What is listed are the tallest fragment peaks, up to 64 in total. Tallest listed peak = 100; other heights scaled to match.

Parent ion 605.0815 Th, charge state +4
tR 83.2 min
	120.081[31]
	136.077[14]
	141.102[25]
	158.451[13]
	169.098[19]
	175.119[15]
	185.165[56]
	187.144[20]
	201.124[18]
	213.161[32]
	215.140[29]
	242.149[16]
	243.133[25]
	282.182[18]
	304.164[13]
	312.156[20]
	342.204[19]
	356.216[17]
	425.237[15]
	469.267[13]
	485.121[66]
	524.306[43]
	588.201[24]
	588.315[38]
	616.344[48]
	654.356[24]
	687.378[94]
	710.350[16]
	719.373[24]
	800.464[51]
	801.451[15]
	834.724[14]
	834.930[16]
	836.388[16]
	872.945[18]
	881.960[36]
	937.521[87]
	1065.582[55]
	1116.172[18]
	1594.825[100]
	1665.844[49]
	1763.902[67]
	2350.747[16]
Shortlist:
1. VLELSIPASAEQ(deam)IQHLAGAIAER [0.90]
2. VLELSIPASAEQIQ(deam)HLAGAIAER [0.05]
The doubt is over which residue is modified.
Error: +0.3 ppm; Intensity explained: 70%; Backbone bonds with an ion: 13 of 22; Protein's organism: Homo sapiens; Observed mass: 2416.297 Da
Peak identities, taking the likeliest candidate: 141.102 [int. PA-CO] | 169.098 [int. PA] | 175.119 [y1] | 185.165 [a2] | 201.124 [int. LS] | 213.161 [b2] | 215.140 [int. LE-CO] | 242.149 [int. IQ] | 243.133 [int. LE] | 282.182 [int. IPA] | 304.164 [y2] | 342.204 [b3] | 356.216 [int. LEL] | 469.267 [y9^2] | 524.306 [b5-H2O] | 588.315 [y17^3] | 616.344 [y6] | 654.356 [y12^2] | 687.378 [y7] | 800.464 [y8] | 872.945 [y17-H2O^2] | 881.960 [y17^2] | 937.521 [y9] | 1065.582 [y10] | 1594.825 [y15] | 1665.844 [y16]

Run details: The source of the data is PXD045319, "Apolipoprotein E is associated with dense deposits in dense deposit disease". Organism of origin: Homo sapiens. Sample conditions: material: laser-microdissected glomeruli (FFPE kidney biopsy). Peptides were generated by digestion with trypsin.